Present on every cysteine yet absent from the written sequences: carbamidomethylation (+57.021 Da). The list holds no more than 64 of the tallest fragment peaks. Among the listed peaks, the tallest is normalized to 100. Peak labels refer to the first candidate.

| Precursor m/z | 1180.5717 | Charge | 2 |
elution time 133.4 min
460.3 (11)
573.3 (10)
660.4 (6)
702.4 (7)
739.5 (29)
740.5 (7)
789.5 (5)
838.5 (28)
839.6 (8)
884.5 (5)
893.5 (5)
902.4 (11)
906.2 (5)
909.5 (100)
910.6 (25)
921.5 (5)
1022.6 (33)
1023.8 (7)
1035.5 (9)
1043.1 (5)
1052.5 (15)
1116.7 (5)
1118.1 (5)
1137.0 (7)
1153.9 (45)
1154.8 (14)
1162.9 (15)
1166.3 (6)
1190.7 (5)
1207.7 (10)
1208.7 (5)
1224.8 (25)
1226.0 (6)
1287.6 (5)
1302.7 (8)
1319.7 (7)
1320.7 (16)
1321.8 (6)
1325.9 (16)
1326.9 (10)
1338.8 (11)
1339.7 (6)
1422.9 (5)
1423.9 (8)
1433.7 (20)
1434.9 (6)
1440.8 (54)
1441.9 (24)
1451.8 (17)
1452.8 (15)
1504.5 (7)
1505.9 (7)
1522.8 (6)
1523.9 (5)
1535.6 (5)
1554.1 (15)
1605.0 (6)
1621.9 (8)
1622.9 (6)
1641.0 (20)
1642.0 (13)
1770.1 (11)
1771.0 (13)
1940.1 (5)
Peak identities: 739.5 = y6, 838.5 = y7 +V, 909.5 = y8 +A, 1022.6 = y9 +I, 1153.9 = y10 +M, 1224.8 = y11 +A, 1325.9 = y12 +T, 1440.8 = y13 +D, 1554.1 = y14 +I, 1641.0 = y15 +S, 1770.1 = y16 +E, 1940.1 = y18 +GL, 1052.5 = y19²⁺ +Y, 1035.5 = b9, 1207.7 = b11 +TA, 1338.8 = b12 +M, 1451.8 = b13 +I, 1522.8 = b14 +A, 1621.9 = b15 +V, 1422.9 = y13-H2O, 460.3 = b4-H2O, 573.3 = b5-H2O, 702.4 = b6-H2O, 789.5 = b7-H2O, 902.4 = b8-H2O, 1190.7 = b11-NH3, 1320.7 = b12-H2O, 1433.7 = b13-H2O, 1505.9 = b14-NH3, 1605.0 = b15-NH3, 740.5 = y6 iso1, 839.6 = y7 iso1, 910.6 = y8 iso1, 1023.8 = y9 iso1, 1154.8 = y10 iso1, 1208.7 = b11 iso1, 1226.0 = y11 iso1, 1326.9 = y12 iso1, 1339.7 = b12 iso1, 1441.9 = y13 iso1, 1452.8 = b13 iso1, 1523.9 = b14 iso1, 1642.0 = y15 iso1, 1771.0 = y16 iso1
Peptide matches:
1. EQYGLESIDTAMIAVNESYVK: 99%
Modified residues: none
Theoretical neutral mass: 2359.1253 Da
Precursor mass error: +1.5 ppm
Bond coverage: 13 of 20
Source protein: Molybdopterin synthase sulfur carrier subunit (moaD, O31706)
Residues: 37-57
Taxon: Bacillus subtilis
Observed mass: 2359.129 Da
Order not shown by the fragments: E1-Q2, G4-L5, N16-K21

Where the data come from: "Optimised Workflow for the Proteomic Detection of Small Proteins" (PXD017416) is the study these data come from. The sample was prepared from Bacillus subtilis subsp. subtilis str. 168. Sample details: strain: 168 trp+; material: cells; extract: trypsin digest; method: LTQ Orbitrap Elite, CID. The enzyme used for digestion was trypsin. The method of fragmentation was CID. Fragments were measured at unit resolution, so match them within 0.5 m/z.